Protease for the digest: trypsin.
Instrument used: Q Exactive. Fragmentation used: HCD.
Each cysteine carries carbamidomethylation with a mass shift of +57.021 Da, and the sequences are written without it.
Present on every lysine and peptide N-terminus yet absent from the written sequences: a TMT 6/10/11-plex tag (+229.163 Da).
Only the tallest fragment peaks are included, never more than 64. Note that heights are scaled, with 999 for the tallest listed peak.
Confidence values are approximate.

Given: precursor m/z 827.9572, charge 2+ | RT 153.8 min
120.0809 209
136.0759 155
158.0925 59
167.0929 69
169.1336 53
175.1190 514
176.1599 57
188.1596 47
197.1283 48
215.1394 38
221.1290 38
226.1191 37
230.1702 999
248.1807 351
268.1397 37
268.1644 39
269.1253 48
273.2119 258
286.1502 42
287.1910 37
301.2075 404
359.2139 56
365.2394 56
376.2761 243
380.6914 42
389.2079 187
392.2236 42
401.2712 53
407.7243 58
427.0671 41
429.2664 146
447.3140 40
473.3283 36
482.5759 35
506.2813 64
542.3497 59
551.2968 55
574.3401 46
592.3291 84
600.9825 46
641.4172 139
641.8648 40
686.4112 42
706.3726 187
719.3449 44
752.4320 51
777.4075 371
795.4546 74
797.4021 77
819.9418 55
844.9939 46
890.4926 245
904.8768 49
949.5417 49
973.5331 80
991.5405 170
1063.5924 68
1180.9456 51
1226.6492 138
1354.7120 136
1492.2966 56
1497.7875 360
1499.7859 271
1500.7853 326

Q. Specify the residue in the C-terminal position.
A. R, arginine.

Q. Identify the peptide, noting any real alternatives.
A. AQYNALTLTFQR
Match probability: 99%

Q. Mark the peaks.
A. 120.0809 is Imm-F, 136.0759 is Imm-Y, 158.0925 is y1-NH3, 175.1190 is y1, 197.1283 is int. LT-H2O, 215.1394 is int. LT, 230.1702 is whole tag, 273.2119 is a1, 286.1502 is y2-NH3, 301.2075 is b1, 401.2712 is a2, 429.2664 is b2, 551.2968 is y4, 592.3291 is b3, 706.3726 is b4, 777.4075 is b5, 890.4926 is b6, 949.5417 is y8, 973.5331 is b7-H2O, 991.5405 is b7, 1063.5924 is y9, 1226.6492 is y10, 1354.7120 is y11

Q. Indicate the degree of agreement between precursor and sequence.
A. The calculated m/z is 827.9593, so the error is -2.6 ppm.

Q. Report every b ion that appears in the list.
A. b1, b2, b3, b4, b5, b6 and b7.

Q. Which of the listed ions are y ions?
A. y1, y4, y8, y9, y10 and y11.